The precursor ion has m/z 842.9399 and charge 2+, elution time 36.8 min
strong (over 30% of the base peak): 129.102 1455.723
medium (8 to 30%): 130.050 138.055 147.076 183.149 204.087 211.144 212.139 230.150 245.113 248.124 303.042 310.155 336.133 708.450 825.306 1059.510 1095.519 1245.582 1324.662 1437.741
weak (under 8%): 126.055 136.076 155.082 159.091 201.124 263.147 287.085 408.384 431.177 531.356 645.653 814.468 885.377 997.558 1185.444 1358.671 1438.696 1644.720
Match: TKPIWTRNPDDITQ (prob. 99%)
Elemental formula: C74H117N21O24 | Intensity explained: 39% | Backbone bonds with an ion: 8 of 13 | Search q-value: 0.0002 | Measured neutral mass: 1683.865 Da | Residues whose order the peaks leave open: T1-K2, T6-N8, P9-D11
Matched peaks:
130.050  y1-NH3
147.076  y1
159.091  imm. W
212.139  b2-H2O
230.150  b2
248.124  y2
997.558  b8
1059.510  y9
1245.582  y10
1324.662  b11
1358.671  y11
1437.741  b12
1438.696  y12-NH3
1455.723  y12

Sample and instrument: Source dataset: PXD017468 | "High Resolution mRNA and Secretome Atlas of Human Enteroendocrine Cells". The sample was taken from Homo sapiens. Sample details: material: organoid conditioned medium; treatment: forskolin; dose: 10 µM; time: 24 h secretion after 5 days differentiation; extract: 10 kDa filtrate, endogenous peptides. Proteolytic enzyme: trypsin. Acquisition details: instrument Q Exactive HF, fragmentation HCD.